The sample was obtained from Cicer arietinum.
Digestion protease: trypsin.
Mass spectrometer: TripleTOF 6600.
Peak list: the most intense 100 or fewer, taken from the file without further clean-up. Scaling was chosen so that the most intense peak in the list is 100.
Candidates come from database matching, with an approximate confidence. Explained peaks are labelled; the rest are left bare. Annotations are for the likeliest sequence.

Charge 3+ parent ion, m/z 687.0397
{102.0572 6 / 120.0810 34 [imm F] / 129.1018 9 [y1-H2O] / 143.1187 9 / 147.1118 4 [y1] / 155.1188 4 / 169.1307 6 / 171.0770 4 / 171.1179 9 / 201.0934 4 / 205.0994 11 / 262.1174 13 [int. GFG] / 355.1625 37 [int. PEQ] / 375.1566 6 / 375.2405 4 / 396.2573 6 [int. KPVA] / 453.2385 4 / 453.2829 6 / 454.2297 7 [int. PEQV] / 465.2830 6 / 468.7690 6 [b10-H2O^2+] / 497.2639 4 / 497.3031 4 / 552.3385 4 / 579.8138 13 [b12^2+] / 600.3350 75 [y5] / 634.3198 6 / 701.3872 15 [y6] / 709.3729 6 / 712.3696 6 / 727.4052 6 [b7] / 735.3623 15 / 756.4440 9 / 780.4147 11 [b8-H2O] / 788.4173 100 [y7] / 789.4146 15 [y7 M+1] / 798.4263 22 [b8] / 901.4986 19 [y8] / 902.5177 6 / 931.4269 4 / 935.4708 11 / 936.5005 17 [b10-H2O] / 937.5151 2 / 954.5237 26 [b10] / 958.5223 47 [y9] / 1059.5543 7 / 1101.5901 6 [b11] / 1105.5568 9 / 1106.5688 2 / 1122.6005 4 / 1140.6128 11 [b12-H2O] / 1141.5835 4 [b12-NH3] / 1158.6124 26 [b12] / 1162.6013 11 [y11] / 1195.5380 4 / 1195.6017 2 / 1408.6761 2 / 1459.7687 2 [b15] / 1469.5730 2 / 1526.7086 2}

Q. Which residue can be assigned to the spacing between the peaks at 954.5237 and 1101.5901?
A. The difference is 147.0664, which corresponds to phenylalanine (F), residue mass 147.0684.

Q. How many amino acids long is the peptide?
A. 20 residues long.

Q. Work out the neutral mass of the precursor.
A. By the relation M = (m/z − 1.00728) × 3, M is 2058.097 Da.

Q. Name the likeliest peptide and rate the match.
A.
1. EATTKPVAVGFGISTPEQVK | almost certain